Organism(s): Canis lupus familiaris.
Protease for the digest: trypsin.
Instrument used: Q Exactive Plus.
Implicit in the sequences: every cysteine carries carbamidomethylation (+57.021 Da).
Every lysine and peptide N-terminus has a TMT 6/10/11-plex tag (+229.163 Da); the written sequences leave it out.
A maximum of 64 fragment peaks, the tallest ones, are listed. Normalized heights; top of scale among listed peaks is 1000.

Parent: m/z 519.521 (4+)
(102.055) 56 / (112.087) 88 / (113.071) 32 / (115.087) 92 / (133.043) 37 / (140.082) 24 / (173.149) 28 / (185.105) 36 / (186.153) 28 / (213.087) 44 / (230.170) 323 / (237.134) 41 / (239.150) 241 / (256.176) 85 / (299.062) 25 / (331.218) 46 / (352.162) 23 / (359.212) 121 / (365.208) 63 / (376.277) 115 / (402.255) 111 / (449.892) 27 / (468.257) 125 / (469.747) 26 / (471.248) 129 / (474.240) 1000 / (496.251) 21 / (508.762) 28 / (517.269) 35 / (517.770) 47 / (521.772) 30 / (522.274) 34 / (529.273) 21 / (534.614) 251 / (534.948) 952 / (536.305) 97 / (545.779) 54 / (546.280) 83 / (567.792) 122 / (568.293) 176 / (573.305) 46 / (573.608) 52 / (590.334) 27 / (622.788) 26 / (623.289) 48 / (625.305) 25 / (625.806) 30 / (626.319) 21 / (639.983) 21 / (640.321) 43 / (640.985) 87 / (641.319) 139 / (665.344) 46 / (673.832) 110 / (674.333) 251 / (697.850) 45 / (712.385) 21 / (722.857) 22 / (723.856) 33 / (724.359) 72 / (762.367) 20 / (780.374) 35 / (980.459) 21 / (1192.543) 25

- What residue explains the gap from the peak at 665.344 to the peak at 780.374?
  Measured gap 115.030 versus residue mass 115.027: a match to aspartate (D).

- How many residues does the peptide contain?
  Number of residues: 13.

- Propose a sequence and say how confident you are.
  1. EDVRPDTPRDECK (0.99)

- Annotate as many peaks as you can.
  376.28 y1, 536.31 y2, 665.34 y3, 780.37 y4, 517.27 y6²⁺, 567.79 y7²⁺, 625.31 y8²⁺, 673.83 y9²⁺, 534.61 y11³⁺, 359.21 b1, 474.24 b2, 573.31 b3, 365.21 b4²⁺, 471.25 b6²⁺, 521.77 b7²⁺, 762.37 y4-H2O, 712.39 b4-NH3, 331.22 a1, 468.26 int DVRP, 102.06 immonium E, 112.09 immonium R-NH3, 133.04 immonium C(cam), 230.17 intact tag, 522.27 b7²⁺ M+1, 625.81 y8²⁺ M+1

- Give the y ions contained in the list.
  y1, y2, y3, y4, y6, y7, y8, y9 and y11.